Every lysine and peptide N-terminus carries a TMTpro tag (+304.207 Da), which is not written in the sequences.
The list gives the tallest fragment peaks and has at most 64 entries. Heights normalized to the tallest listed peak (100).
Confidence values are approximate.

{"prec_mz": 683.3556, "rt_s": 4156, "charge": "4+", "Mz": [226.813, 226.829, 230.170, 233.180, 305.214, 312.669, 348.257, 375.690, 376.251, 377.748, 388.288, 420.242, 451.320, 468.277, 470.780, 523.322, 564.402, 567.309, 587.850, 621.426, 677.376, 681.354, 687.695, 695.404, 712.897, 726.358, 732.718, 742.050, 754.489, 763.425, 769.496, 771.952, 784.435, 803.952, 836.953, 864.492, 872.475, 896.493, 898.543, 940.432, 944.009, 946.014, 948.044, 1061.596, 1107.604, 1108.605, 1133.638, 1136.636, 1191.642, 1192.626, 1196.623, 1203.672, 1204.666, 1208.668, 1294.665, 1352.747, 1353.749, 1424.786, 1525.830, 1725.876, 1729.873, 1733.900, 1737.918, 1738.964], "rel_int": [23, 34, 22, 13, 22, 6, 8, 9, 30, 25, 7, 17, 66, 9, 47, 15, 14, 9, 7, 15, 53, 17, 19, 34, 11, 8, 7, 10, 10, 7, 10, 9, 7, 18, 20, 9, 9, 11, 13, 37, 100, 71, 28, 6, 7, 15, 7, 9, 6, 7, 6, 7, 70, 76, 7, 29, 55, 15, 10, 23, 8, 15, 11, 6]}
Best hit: DFGGSGDPSPYTAHGVLM[Oxidation]GIK
Conf.: 90%
Modifications: oxidation on M18
Elemental formula: C109[13C]14H190N26[15N]4O37S
Intensity explained: 18%
Bonds covered: 9 of 20
Protein match: Leucine dehydrogenase (Bd2028, Q6MLI1)
Protein positions: 145-165
Taxon: Bdellovibrio bacteriovorus
Ion assignments:
305.214,cleaved tag
420.242,b1
451.320,y1
564.402,y2
567.309,b2
587.850,y8^2
621.426,y3
681.354,b4
771.952,y12-CH4SO^2
803.952,y12^2
940.432,b7

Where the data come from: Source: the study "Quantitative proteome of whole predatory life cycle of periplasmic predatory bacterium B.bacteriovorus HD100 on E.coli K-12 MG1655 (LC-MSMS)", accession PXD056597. Species of origin: Bdellovibrio bacteriovorus HD100. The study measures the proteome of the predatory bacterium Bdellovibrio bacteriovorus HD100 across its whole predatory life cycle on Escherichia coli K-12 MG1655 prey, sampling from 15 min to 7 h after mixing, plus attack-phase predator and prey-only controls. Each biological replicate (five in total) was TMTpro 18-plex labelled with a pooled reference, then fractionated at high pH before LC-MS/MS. The sample: strain: HD100 and K-12 MG1655; material: cell pellet; genotype: wild type; medium: Ca/HEPES buffer. Enzyme used for proteolysis: trypsin. Data acquired on Orbitrap Fusion Lumos.